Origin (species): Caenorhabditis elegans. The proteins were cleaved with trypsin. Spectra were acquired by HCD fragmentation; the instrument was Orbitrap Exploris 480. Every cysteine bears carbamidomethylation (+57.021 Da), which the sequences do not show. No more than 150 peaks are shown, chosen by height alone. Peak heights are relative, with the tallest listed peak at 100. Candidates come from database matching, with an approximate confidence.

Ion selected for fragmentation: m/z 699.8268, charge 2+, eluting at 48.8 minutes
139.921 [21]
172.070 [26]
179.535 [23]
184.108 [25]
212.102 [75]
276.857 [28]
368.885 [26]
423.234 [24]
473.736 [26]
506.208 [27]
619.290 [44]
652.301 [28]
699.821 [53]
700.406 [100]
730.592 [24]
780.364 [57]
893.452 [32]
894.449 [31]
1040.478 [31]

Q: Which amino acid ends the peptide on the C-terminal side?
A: Arginine (R).

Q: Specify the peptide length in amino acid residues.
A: It contains 12 residues.

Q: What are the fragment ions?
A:
b2	212.102
y7	780.364
b5	619.290
y8	893.452
y9	1040.478
y8 iso1	894.449
y6	652.301
b4	506.208
a2	184.108
y3	423.234

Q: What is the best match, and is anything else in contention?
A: PNFM[Oxidation]IQGGDFTR [99%]

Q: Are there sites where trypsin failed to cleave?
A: There are none.

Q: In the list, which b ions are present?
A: b2, b4 and b5.

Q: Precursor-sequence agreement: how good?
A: With a calculated m/z of 699.8272, the error comes to -0.5 ppm.